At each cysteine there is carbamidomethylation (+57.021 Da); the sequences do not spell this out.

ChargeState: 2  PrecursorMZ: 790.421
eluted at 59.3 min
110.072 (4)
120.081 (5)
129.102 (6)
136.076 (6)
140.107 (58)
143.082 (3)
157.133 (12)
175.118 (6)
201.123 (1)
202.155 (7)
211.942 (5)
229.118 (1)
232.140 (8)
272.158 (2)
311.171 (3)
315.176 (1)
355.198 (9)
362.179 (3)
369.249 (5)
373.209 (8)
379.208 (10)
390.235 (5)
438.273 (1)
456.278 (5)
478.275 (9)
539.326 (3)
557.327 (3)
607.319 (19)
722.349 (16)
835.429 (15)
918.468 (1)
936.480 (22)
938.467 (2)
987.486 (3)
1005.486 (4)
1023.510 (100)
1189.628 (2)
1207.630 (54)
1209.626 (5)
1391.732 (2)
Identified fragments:
ion	m/z
y9	1023.510
y10	1207.630
y8	936.480
y5	607.319
y6	722.349
y7	835.429
y3	379.208
y4	478.275
b3-H2O	355.198
b3	373.209
y2	232.140
y1	175.118
int SK(+56.03)K(+56.03)	456.278
immonium F	120.081
int K(+56.03)K(+56.03)	369.249
b4	557.327
y3-NH3	362.179
int SK(+56.03)	272.158
y10-H2O	1189.628
y8-H2O	918.468
int SK(+56.03)K(+56.03)-H2O	438.273
int LD-CO	201.123
int LD	229.118
Leading candidate: TSK(+56.03)K(+56.03)STLDEVFGR, 90%
Elemental formula: C69H114N18O24
Intensity explained: 70%
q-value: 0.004
Protein: Uncharacterized protein YHR097C (YHR097C, P38809)
Taxon: Saccharomyces cerevisiae
Observed mass: 1578.827 Da
Order taken from the database: T1-K3

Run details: Derived from Saccharomyces cerevisiae. Enzyme used for proteolysis: trypsin. Note that the instrument was Q Exactive HF.